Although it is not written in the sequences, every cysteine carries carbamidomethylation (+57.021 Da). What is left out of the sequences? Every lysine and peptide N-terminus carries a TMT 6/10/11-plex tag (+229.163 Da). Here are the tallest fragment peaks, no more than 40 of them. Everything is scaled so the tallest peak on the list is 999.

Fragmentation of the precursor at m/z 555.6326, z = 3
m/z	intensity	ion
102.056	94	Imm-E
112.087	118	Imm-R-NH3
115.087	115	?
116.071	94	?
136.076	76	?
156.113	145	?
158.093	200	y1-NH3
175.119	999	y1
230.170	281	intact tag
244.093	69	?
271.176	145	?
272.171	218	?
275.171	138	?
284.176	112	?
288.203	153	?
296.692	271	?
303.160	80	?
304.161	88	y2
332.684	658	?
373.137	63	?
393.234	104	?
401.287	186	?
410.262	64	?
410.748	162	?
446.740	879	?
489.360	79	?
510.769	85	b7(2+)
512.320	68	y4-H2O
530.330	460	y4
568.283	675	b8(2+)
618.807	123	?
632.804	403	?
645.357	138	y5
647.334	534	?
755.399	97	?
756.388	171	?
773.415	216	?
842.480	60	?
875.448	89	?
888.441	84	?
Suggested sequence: FTADEARDLIQ(+0.98)R, 60%
Observed mass: 1663.876 Da

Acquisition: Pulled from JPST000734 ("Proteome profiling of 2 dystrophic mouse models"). The material is from Mus musculus. Digestion of the proteins employed trypsin. Instrument: Q Exactive, HCD.